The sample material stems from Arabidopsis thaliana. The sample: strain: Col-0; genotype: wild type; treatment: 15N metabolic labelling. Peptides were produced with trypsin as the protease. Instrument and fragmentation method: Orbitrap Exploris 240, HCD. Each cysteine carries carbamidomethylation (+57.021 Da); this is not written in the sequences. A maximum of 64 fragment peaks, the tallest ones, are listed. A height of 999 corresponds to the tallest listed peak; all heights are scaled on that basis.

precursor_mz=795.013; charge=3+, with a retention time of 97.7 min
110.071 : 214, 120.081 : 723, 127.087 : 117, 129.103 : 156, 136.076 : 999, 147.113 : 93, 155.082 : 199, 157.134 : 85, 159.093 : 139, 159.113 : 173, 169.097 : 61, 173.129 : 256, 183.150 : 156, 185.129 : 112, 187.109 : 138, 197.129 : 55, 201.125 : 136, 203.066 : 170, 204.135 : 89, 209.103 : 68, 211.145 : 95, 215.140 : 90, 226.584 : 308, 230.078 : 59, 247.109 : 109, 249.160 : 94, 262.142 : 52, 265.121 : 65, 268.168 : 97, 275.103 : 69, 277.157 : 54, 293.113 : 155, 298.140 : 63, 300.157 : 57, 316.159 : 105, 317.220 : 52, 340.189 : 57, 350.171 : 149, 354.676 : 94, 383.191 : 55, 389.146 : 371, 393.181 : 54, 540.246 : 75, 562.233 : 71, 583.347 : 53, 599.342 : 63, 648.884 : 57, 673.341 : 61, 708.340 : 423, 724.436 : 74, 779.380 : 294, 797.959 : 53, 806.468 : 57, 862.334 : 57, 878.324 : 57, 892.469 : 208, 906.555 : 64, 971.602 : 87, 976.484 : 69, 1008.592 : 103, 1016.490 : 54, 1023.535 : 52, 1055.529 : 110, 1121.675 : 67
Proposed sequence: [Gln->pyro-Glu]-QYNLDNMM[Oxidation]DGFYIAPAFMDK
ID confidence: 0.55
Alternatives: [Gln->pyro-Glu]-QYNLDNM[Oxidation]MDGFYIAPAFMDK (prob. 0.40)
The site of the modification is ambiguous.
Neutral mass: 2382.017 Da
Interpreted peaks (first sequence): imm(F) at 120.08; y1-H2O at 129.10; imm(Y) at 136.08; y1 at 147.11; IA-CO internal at 157.13; AP internal at 169.10; IA internal at 185.13; DN internal at 230.08; a2 at 247.11; YI-CO internal at 249.16; y2 at 262.14; b2 at 275.10; YI internal at 277.16; y6^2 at 354.68; b3 at 389.15; y3 at 393.18; y4 at 540.25; PAFMD internal at 562.23; y6 at 708.34; y7 at 779.38; b7 at 862.33; y8 at 892.47; y9 at 1055.53